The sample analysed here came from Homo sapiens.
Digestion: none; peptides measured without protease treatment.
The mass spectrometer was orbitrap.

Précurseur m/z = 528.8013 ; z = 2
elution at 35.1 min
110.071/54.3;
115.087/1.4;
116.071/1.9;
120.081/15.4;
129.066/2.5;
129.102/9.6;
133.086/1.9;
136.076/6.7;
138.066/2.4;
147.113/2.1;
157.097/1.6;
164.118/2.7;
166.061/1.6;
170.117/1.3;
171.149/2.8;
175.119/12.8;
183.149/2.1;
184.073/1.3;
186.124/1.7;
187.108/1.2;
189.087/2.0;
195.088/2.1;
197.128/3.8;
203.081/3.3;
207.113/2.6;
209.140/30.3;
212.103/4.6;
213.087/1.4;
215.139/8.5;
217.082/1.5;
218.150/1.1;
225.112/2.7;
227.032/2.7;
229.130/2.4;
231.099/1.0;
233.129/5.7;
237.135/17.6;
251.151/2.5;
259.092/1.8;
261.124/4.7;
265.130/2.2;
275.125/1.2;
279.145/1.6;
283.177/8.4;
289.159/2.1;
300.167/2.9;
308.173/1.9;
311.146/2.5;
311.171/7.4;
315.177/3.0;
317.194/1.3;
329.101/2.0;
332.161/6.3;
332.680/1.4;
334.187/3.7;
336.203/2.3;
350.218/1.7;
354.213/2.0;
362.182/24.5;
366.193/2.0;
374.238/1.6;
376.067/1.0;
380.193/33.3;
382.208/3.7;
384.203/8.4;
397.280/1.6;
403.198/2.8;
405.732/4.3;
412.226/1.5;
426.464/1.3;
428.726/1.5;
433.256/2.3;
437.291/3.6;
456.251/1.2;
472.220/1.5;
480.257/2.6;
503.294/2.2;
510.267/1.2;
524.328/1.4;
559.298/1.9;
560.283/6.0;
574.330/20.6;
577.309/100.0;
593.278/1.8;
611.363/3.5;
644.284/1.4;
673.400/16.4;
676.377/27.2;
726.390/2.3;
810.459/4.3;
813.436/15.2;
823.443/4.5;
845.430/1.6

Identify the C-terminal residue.
Arginine, written R.

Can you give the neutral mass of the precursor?
1055.588 Da, the result of (m/z minus 1.00728) times 2.

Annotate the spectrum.
175.119 [y1+ +R]; 289.159 [y2+ +N]; 503.294 [y4+ +IT]; 574.330 [y5+ +A]; 673.400 [y6+ +V]; 810.459 [y7+ +H]; 405.732 [y7++]; 384.203 [b3+ +FVH]; 366.193 [b3-H2O+]; 308.173 [HVA internal]; 336.203 [VHV internal]; 110.071 [H immonium]; 120.081 [F immonium]

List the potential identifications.
* FVHVAITNR | very high, 99%

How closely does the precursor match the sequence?
Theoretical m/z 528.8011; mass error +0.4 ppm.

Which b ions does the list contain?
b3.

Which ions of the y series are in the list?
y1, y2, y4, y5, y6 and y7.